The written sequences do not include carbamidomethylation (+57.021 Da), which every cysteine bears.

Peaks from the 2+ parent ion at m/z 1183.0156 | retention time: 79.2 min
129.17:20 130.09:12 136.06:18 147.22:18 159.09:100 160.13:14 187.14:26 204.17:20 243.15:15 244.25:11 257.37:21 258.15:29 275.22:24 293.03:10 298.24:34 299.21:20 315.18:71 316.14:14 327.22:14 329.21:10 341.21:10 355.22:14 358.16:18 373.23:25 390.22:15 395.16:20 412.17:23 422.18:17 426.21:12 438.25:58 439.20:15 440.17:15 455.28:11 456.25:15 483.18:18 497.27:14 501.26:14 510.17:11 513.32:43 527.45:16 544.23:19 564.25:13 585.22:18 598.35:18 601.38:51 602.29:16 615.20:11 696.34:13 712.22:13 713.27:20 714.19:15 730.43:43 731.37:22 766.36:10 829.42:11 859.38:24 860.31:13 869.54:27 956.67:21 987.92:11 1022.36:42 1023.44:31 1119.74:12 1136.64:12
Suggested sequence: GEWQNDVGDASAIYEEYYQK (0.99)
Formula: C105H145N25O38
Calculated mass: 2364.0182 Da
Error: -0.7 ppm
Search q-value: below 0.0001
Observed mass: 2364.017 Da
Matched peaks: 129.17 -> y1-H2O, 136.06 -> immonium Y, 147.22 -> y1, 187.14 -> b2, 275.22 -> y2, 355.22 -> b3-H2O, 373.23 -> b3, 438.25 -> y3, 439.20 -> y3 13C, 483.18 -> b4-H2O, 501.26 -> b4, 598.35 -> b5-NH3, 601.38 -> y4, 602.29 -> y4 13C, 615.20 -> b5, 713.27 -> b6-NH3, 730.43 -> y5, 731.37 -> y5 13C, 829.42 -> b7, 859.38 -> y6, 860.31 -> y6 13C, 1022.36 -> y7, 1023.44 -> y7 13C

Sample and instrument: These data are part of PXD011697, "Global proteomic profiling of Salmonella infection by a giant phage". Protein digestion was performed with trypsin. Spectra from Orbitrap Fusion Lumos. Low-resolution MS/MS; allow 0.5 m/z on fragment masses.